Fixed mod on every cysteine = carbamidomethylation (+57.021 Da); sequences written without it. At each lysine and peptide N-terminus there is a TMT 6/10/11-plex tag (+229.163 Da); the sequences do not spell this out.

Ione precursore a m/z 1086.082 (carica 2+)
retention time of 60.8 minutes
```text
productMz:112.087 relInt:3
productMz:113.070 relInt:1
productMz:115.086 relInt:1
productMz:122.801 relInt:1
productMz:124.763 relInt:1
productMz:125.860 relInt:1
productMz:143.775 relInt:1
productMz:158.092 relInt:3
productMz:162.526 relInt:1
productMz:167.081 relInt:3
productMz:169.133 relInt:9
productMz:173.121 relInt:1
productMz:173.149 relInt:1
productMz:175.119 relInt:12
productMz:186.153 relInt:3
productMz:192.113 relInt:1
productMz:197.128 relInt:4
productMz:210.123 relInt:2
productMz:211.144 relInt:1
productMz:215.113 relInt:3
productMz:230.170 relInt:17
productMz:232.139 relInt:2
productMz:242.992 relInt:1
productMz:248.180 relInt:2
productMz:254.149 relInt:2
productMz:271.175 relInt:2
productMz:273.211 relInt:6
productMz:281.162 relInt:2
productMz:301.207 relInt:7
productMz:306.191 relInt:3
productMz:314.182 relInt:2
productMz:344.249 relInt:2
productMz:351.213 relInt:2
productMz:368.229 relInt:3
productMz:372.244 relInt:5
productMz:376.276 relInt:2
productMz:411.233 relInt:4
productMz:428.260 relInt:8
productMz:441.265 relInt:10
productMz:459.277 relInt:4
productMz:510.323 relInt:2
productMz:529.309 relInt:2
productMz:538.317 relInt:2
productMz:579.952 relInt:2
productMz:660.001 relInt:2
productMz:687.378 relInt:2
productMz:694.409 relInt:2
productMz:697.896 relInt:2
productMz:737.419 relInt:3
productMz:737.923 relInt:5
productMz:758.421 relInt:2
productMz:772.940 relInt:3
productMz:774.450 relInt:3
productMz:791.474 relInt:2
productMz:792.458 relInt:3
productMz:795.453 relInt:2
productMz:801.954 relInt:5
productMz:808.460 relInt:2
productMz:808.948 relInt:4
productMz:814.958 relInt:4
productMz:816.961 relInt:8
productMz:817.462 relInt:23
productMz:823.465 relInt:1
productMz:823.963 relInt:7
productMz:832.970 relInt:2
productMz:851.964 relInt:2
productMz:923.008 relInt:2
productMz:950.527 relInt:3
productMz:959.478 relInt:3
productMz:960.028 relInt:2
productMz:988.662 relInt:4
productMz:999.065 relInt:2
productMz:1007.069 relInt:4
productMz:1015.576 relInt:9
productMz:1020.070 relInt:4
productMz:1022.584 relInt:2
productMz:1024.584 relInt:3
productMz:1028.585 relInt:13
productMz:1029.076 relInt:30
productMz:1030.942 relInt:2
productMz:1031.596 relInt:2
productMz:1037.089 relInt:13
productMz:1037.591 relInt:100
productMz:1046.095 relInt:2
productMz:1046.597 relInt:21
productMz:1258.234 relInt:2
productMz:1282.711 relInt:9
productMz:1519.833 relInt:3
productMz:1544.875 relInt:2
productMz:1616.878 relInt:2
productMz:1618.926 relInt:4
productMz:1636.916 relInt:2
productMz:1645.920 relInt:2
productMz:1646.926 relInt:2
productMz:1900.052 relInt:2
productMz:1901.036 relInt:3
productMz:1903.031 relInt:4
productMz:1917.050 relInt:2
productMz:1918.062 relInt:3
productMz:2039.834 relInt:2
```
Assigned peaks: [(112.087, "R-NH3 immonium"), (158.092, "y1-NH3"), (175.119, "y1"), (215.113, "y2-NH3"), (230.170, "whole tag"), (232.139, "y2"), (254.149, "internal PVG"), (273.211, "a1"), (301.207, "b1"), (314.182, "y3-NH3"), (344.249, "a2"), (351.213, "internal PPR"), (372.244, "b2"), (411.233, "y4-NH3"), (428.260, "y4"), (441.265, "b3-H3PO4"), (529.309, "y5"), (538.317, "b4-H3PO4"), (687.378, "y7"), (737.419, "b13-H3PO4^2"), (737.923, "b13-H3PO4^2 iso1"), (758.421, "y8"), (772.940, "b14-H3PO4^2"), (791.474, "b6-H3PO4"), (816.961, "y16^2"), (823.465, "b15-H3PO4^2"), (1037.089, "p-H3PO4^2"), (1282.711, "y13"), (1544.875, "b14-H3PO4"), (1645.920, "b15-H3PO4"), (1646.926, "b15-H3PO4 iso1")]
Top hit: AAS(ph)PPRPLLSNASATPVGR, 98%
Monoisotopic mass: 2170.1463 Da
Cleavages seen: 10 of 18
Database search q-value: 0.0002
Taxon: Homo sapiens
Observed mass: 2170.149 Da

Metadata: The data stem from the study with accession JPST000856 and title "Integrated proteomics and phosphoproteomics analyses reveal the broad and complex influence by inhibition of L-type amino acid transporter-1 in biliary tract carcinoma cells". Sample source (organism): Homo sapiens. Sample details: strain: HuCCT1; material: biliary tract cancer cells; extract: IMAC phosphopeptide enrichment. Enzyme: trypsin. Acquired on Q Exactive.